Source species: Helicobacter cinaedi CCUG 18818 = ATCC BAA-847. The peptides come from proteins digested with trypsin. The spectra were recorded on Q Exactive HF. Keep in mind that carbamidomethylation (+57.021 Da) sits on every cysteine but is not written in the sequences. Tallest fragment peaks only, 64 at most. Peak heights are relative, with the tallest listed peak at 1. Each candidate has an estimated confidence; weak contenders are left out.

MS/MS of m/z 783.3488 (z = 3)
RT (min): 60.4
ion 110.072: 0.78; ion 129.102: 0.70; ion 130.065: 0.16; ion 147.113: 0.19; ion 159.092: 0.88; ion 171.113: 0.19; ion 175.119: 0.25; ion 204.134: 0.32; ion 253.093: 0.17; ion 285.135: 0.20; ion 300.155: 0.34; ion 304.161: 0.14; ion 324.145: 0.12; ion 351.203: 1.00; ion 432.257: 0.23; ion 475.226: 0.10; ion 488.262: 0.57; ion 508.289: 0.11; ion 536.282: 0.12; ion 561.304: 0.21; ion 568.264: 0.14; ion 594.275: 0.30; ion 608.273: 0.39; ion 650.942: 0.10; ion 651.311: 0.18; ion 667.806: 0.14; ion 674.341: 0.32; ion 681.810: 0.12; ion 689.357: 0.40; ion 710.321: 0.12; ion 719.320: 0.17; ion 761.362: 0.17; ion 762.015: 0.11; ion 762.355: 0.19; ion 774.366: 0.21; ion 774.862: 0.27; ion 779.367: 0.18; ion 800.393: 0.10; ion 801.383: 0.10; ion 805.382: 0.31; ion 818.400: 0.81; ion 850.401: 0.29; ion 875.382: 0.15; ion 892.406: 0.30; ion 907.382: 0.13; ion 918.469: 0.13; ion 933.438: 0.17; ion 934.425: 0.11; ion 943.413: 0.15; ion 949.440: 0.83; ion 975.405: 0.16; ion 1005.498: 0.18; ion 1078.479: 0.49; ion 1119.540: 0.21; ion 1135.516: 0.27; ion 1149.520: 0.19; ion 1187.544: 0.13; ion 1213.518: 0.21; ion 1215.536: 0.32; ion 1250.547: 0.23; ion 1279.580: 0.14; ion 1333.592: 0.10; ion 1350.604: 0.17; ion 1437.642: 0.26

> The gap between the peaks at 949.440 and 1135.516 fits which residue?
A residue mass of 186.079, that of tryptophan (W), matches the observed gap of 186.076.

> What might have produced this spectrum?
* IGEVHDGAATM[Oxidation]DWMEQEKER: 0.99

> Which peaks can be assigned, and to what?
110.07 Imm-H, 159.09 Imm-W, 171.11 b2, 175.12 y1, 253.09 HD internal, 300.16 b3, 304.16 y2, 432.26 y3, 475.23 y7(2+), 508.29 a5, 536.28 b5, 561.30 y4, 568.26 y8(2+), 651.31 b6, 689.36 y5, 761.36 b8-18, 762.02 prec-64(3+), 762.36 prec-64(3+) iso1, 779.37 b8, 800.39 y6-18, 818.40 y6, 850.40 b9, 933.44 b10-18, 943.41 y16-64(2+), 949.44 y7, 975.41 y16(2+), 1135.52 y8, 1149.52 b12-64, 1213.52 b12, 1250.55 y9, 1333.59 y10-64

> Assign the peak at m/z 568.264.
The ion y8(2+) gives the peak at m/z 568.264; it corresponds to the last 8 residues (WMEQEKER), charge 2+.